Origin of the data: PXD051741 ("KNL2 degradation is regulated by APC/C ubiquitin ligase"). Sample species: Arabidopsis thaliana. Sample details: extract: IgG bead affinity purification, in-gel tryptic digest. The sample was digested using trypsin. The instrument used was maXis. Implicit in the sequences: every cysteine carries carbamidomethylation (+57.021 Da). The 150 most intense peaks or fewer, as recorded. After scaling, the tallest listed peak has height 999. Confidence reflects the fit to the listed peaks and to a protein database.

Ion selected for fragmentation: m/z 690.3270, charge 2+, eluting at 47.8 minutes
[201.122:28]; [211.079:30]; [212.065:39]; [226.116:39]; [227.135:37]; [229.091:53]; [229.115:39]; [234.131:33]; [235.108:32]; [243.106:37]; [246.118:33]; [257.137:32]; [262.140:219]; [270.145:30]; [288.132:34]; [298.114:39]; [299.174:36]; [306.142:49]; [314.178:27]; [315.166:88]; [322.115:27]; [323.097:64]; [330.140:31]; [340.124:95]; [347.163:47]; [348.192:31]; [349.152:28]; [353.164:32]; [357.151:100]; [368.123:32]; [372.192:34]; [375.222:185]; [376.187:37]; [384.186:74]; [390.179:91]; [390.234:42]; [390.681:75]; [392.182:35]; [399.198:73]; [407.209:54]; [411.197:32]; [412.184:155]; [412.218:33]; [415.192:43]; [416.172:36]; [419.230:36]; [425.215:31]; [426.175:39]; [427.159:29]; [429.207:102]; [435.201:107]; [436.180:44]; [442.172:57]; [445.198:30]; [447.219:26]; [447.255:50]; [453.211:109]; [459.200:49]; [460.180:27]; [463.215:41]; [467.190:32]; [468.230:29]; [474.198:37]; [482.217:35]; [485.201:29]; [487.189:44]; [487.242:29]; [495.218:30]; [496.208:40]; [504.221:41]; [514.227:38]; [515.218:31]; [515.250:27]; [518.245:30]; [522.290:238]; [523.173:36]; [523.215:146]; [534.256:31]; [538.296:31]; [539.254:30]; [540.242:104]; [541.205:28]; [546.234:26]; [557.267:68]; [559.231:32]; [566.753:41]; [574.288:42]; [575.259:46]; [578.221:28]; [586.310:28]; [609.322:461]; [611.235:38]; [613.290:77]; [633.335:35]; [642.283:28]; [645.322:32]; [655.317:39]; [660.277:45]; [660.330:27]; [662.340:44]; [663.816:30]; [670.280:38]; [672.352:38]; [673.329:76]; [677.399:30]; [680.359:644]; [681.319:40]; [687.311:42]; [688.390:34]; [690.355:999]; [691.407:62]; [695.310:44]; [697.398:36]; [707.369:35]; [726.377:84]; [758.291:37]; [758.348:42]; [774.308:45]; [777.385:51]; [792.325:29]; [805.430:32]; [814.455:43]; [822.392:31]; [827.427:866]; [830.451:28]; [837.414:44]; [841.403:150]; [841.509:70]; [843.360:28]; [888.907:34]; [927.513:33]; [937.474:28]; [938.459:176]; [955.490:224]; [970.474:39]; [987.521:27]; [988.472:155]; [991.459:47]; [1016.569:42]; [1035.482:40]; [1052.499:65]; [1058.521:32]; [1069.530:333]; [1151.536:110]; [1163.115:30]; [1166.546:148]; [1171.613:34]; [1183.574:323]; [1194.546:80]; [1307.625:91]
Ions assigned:
- y2, 262.140
- y3, 399.198
- y4, 514.227
- y5, 613.290
- y6, 726.377
- y7, 841.403
- y8, 988.472
- y9, 1151.536
- b2, 229.115
- b3, 392.182
- b4, 539.254
- y4-H2O, 496.208
- a2, 201.122
- parent-H2O++, 681.319
Matches:
1. DIYFDLVDHDK | fairly confident
Precursor error: -0.8 ppm
Backbone bonds with an ion: 8 of 10
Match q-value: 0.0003
Measured neutral mass: 1378.639 Da